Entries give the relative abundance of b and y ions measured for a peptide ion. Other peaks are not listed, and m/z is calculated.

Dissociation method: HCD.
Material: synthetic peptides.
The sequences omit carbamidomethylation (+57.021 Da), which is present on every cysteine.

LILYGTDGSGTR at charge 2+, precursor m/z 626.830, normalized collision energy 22
175.119 : 10 "y1"
227.175 : 1000 "b2"
333.188 : 30 "y3"
340.259 : 510 "b3"
420.220 : 10 "y4"
457.204 : 60 "y9++"
477.242 : 80 "y5"
503.323 : 120 "b4"
513.746 : 720 "y10++"
560.344 : 30 "b5"
570.288 : 50 "y11++"
592.269 : 80 "y6"
661.392 : 10 "b6"
693.316 : 100 "y7"
750.338 : 550 "y8"
776.419 : 20 "b7"
913.401 : 490 "y9"
1026.485 : 480 "y10"

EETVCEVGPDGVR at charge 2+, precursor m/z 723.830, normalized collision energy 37
175.119 : 180 "y1"
259.092 : 200 "b2"
274.187 : 20 "y2"
331.209 : 1000 "y3"
360.140 : 110 "b3"
446.236 : 390 "y4"
543.289 : 180 "y5"
600.310 : 420 "y6"
699.378 : 320 "y7"
828.421 : 180 "y8"
988.452 : 530 "y9"
1087.520 : 110 "y10"
1188.568 : 90 "y11"

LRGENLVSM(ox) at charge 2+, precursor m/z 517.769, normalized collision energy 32
166.053 : 580 "y1"
253.085 : 1000 "y2"
270.192 : 20 "b2"
342.195 : 10 "b6++"
352.154 : 50 "y3"
435.246 : 20 "b8++"
456.257 : 40 "b4"
570.299 : 180 "b5"
683.383 : 580 "b6"
782.452 : 690 "b7"
869.484 : 170 "b8"
921.446 : 30 "y8"

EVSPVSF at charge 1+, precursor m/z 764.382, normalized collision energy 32
229.118 : 80 "b2"
253.118 : 400 "y2"
316.150 : 110 "b3"
352.187 : 60 "y3"
413.203 : 160 "b4"
449.239 : 1000 "y4"
512.271 : 70 "b5"
536.271 : 350 "y5"

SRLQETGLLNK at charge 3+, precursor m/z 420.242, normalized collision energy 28
131.081 : 20 "y2++"
147.113 : 260 "y1"
187.624 : 50 "y3++"
243.145 : 150 "b4++"
244.140 : 240 "b2"
244.166 : 30 "y4++"
261.156 : 440 "y2"
307.666 : 70 "b5++"
323.200 : 40 "y6++"
357.224 : 320 "b3"
358.190 : 40 "b6++"
374.240 : 810 "y3"
443.243 : 20 "b8++"
485.283 : 780 "b4"
487.324 : 230 "y4"
499.785 : 20 "b9++"
544.345 : 1000 "y5"
614.326 : 630 "b5"
645.393 : 370 "y6"
715.373 : 50 "b6"
772.395 : 210 "b7"
774.436 : 120 "y7"
885.479 : 40 "b8"

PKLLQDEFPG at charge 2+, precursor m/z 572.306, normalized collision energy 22
173.092 : 910 "y2"
226.155 : 30 "b2"
320.160 : 70 "y3"
339.239 : 10 "b3"
412.729 : 10 "b7++"
452.323 : 40 "b4"
486.263 : 70 "b8++"
534.790 : 70 "b9++"
580.382 : 50 "b5"
692.289 : 30 "y6"
695.409 : 30 "b6"
824.451 : 90 "b7"
918.457 : 10 "y8"
971.520 : 1000 "b8"